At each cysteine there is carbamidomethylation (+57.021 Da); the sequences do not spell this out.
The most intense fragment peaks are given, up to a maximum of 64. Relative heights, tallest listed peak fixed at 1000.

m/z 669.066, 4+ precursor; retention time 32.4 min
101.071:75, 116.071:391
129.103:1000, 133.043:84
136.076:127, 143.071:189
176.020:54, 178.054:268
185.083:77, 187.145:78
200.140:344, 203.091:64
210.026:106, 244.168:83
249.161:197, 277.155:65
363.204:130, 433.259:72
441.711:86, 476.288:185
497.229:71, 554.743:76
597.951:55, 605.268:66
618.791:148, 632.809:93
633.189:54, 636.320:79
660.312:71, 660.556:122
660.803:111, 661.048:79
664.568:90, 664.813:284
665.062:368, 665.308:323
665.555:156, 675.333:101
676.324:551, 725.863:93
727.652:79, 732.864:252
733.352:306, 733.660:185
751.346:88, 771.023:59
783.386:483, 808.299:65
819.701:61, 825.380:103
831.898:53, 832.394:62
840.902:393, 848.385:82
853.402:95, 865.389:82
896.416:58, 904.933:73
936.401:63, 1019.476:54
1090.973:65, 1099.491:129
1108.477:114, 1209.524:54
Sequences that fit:
1. AKYICDNQDTISSKLKECCDKP: 99%
PTMs: only the fixed ones | Elemental formula: C110H181N31O40S3 | Intensity explained: 64% | Bonds covered: 15 of 21 | Protein match: Albumin (ALB, P02769) | Residues: 284-305 | Measured neutral mass: 2672.235 Da | Residues whose order the peaks leave open: A1-K2, S13-L15, E17-D20
Labelled peaks:
676.32,y11(2+)
783.39,y13(2+)
840.90,y14(2+)
116.07,y1
665.06,precursor-17(4+)+i
200.14,b2
665.31,precursor-17(4+)+2i
664.81,precursor-17(4+)
732.86,y12(2+)
249.16,int. YI-28
476.29,b4
665.56,precursor-17(4+)+3i
363.20,b3
1099.49,y18(2+)
136.08,imm(Y)
1108.48,b9
825.38,y20(3+)
853.40,b21(3+)
632.81,y10(2+)
664.57,precursor-18(4+)
751.35,b6
133.04,imm(C(cam))
244.17,y2
865.39,b7
636.32,b5
554.74,b9(2+)
101.07,imm(Q)
904.93,y15(2+)
497.23,b8(2+)
605.27,b10(2+)
277.16,int. YI
808.30,y6
1090.97,y18-17(2+)
936.40,y7
832.39,y14-17(2+)
771.02,y19(3+)
896.42,y15-17(2+)
1019.48,y17(2+)
1209.52,b10
831.90,y14-18(2+)

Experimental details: The sample was obtained from Homo sapiens. Conditions of this sample: genotype: wild type. Proteolytic digestion was not part of the sample preparation. Mass spectrometer: Orbitrap Exploris 480.